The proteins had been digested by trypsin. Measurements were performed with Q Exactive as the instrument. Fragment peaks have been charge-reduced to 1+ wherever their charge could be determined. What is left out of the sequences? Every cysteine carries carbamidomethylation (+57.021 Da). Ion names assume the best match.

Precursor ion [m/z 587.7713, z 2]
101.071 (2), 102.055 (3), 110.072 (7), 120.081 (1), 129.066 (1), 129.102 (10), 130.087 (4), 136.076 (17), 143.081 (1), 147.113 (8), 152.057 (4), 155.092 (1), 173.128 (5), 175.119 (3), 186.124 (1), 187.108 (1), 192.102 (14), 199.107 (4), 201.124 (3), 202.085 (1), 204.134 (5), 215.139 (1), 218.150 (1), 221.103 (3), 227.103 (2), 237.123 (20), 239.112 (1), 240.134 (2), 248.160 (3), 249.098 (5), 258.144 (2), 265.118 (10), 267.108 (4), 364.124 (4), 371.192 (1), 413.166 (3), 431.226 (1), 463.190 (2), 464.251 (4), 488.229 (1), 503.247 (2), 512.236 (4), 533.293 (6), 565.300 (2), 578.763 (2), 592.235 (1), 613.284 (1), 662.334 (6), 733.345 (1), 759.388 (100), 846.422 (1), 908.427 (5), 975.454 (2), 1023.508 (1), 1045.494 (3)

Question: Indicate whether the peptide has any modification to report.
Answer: No, none to report.

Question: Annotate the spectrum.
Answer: [(102.055, "a1"), (110.072, "imm(H)"), (129.102, "y1-18"), (130.087, "y1-17"), (136.076, "imm(Y)"), (147.113, "y1"), (186.124, "y2-18"), (187.108, "y2-17"), (204.134, "y2"), (239.112, "a2"), (249.098, "b2-18"), (267.108, "b2"), (364.124, "b3-18"), (463.190, "b4-18"), (464.251, "y4"), (565.300, "y5"), (578.763, "parent-18^2"), (592.235, "b5-18"), (908.427, "y8"), (1045.494, "y9")]

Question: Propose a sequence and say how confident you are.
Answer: EHDVETPYGK (99%)